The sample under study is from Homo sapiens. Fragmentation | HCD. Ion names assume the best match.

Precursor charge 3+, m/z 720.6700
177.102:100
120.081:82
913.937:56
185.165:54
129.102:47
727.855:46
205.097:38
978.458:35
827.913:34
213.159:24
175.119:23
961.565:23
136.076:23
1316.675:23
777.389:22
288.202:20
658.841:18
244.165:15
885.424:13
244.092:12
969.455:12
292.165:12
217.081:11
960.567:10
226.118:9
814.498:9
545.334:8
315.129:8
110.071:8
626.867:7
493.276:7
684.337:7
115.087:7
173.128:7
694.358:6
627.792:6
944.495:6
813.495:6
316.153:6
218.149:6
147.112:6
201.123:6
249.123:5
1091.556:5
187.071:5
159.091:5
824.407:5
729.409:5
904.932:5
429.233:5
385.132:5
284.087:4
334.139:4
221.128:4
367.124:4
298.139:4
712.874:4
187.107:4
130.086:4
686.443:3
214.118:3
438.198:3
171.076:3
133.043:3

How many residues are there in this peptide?
18 residues.

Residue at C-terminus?
The residue is arginine (R).

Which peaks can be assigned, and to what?
- 175.12: y1
- 288.20: y2
- 627.79: y9^2
- 684.34: y10^2
- 727.86: y11^2
- 777.39: y12^2
- 827.91: y13^2
- 885.42: y14^2
- 913.94: y15^2
- 978.46: y16^2
- 205.10: b2
- 334.14: b3
- 904.93: y15-18^2
- 969.46: y16-18^2
- 177.10: a2
- 173.13: int(TV-28)
- 187.07: int(EG)
- 187.11: int(VS)
- 201.12: int(TV)
- 217.08: int(DT)
- 120.08: F immonium
- 133.04: C(cam) immonium
- 136.08: Y immonium

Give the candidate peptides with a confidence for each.
#1 GFEGDTVSLQC[+57.0215]TYREELR, very strong, 99%

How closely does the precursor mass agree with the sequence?
The mass error is -3.3 ppm, as the calculated m/z is 720.6724.

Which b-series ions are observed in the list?
b2 and b3.

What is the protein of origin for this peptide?
CMRF35-like molecule 9 (CD300LG, Q6UXG3), residues 27 to 44.

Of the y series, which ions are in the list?
y1, y2, y9, y10, y11, y12, y13, y14, y15 and y16.